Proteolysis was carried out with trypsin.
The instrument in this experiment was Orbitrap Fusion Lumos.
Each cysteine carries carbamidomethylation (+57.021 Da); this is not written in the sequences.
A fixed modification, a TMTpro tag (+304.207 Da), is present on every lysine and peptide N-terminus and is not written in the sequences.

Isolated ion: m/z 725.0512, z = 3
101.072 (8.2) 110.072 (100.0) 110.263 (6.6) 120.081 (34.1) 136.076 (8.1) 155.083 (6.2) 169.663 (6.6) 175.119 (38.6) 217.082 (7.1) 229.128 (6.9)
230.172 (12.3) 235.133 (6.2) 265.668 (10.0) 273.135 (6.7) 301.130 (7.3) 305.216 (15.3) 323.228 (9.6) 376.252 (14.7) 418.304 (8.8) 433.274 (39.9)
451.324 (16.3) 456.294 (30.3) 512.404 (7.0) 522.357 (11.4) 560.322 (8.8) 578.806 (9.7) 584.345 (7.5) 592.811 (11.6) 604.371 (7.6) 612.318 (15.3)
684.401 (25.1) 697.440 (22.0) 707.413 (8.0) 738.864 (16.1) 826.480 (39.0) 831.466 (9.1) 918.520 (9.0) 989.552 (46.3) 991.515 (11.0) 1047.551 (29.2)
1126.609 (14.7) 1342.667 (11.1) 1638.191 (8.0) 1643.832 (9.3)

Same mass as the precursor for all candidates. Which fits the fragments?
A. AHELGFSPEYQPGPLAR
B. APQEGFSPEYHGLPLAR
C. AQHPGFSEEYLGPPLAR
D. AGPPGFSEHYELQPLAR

It is D, AGPPGFSEHYELQPLAR. How many b and y ions does each candidate match? 3 for A, 3 for B, 3 for C and 16 for D.

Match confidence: 99%
Explained peaks:
y1 +R: 175.12
y4 +PLA: 456.29
y5 +Q: 584.35
y6 +L: 697.44
y7 +E: 826.48
y8 +Y: 989.55
y9 +H: 1126.61
y11 +SE: 1342.67
y14 +PGF: 1643.83
b1 +A: 376.25
b2 +G: 433.27
b5 +PPG: 684.40
b6 +F: 831.47
b8 +SE: 1047.55
b9^2 +H: 592.81
b11^2 +YE: 738.86
y2-NH3: 229.13
b16-NH3^2: 991.52
int. GP: 155.08
int. SE: 217.08
int. HY-CO: 273.14
int. HY: 301.13
imm Q: 101.07
imm H: 110.07
imm F: 120.08
imm Y: 136.08
cleaved tag: 305.22